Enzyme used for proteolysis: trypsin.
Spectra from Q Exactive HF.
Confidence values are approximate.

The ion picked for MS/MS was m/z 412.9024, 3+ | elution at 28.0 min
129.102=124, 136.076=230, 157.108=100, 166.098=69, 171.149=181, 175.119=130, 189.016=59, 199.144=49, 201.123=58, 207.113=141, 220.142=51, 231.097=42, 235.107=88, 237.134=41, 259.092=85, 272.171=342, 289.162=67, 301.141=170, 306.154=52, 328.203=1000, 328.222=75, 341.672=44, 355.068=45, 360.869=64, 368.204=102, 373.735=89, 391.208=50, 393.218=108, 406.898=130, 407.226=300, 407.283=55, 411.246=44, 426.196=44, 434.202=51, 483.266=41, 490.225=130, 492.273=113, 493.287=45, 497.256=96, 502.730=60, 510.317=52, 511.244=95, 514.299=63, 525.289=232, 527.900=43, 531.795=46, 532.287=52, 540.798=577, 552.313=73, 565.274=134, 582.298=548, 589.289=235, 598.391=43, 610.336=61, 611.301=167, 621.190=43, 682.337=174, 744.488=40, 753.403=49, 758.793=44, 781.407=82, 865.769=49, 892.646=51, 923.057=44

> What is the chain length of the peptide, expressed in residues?
The peptide has 11 residues.

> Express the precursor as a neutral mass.
1235.685 Da, i.e. (m/z − 1.00728) × 3.

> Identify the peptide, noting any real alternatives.
RPGGVDLNRPR (confident)

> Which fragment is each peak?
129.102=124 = n/a, 136.076=230 = n/a, 157.108=100 = y1-H2O, 166.098=69 = n/a, 171.149=181 = n/a, 175.119=130 = y1, 189.016=59 = n/a, 199.144=49 = n/a, 201.123=58 = n/a, 207.113=141 = n/a, 220.142=51 = n/a, 231.097=42 = n/a, 235.107=88 = n/a, 237.134=41 = b2-NH3, 259.092=85 = n/a, 272.171=342 = y2, 289.162=67 = n/a, 301.141=170 = n/a, 306.154=52 = n/a, 328.203=1000 = y5(2+), 328.222=75 = n/a, 341.672=44 = n/a, 355.068=45 = n/a, 360.869=64 = y10(3+), 368.204=102 = b4, 373.735=89 = n/a, 391.208=50 = n/a, 393.218=108 = n/a, 406.898=130 = parent-H2O(3+), 407.226=300 = parent-NH3(3+), 407.283=55 = n/a, 411.246=44 = y3-NH3, 426.196=44 = int PGGVD, 434.202=51 = n/a, 483.266=41 = b9(2+), 490.225=130 = n/a, 492.273=113 = y9(2+), 493.287=45 = n/a, 497.256=96 = n/a, 502.730=60 = n/a, 510.317=52 = n/a, 511.244=95 = n/a, 514.299=63 = n/a, 525.289=232 = y4-NH3, 527.900=43 = n/a, 531.795=46 = b10(2+), 532.287=52 = y10-NH3(2+), 540.798=577 = y10(2+), 552.313=73 = n/a, 565.274=134 = b6-NH3, 582.298=548 = b6, 589.289=235 = n/a, 598.391=43 = n/a, 610.336=61 = n/a, 611.301=167 = n/a, 621.190=43 = n/a, 682.337=174 = n/a, 744.488=40 = n/a, 753.403=49 = y6-NH3, 758.793=44 = n/a, 781.407=82 = n/a, 865.769=49 = n/a, 892.646=51 = n/a, 923.057=44 = n/a